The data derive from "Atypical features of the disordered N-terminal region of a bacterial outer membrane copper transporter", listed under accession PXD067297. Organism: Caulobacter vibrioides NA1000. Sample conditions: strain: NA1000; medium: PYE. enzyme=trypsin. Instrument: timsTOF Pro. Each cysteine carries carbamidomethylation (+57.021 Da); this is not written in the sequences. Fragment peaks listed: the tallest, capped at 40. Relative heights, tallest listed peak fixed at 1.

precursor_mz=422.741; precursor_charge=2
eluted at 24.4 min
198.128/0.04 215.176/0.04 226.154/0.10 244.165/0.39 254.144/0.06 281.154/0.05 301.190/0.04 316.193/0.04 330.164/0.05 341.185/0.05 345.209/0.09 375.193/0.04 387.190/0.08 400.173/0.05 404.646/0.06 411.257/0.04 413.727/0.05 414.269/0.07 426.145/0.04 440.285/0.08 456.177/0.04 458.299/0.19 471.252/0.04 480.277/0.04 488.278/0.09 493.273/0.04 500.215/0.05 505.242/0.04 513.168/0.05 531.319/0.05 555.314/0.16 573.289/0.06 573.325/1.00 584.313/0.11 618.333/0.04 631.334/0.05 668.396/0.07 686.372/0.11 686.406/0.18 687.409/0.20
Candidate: GTIDLTPK 0.99
Molecular formula: C37H65N9O13 | Matched intensity: 59% | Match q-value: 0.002 | Species: Caulobacter vibrioides | Neutral mass: 843.467 Da | Specificity: one end was not made by the enzyme
What each peak is: y2-H2O = 226.15; y2 = 244.17; internal TID = 330.16; y3 = 345.21; b4 = 387.19; y4-H2O = 440.29; y4 = 458.30; y5-H2O = 555.31; y5 = 573.33; y6-H2O = 668.40; y6 = 686.41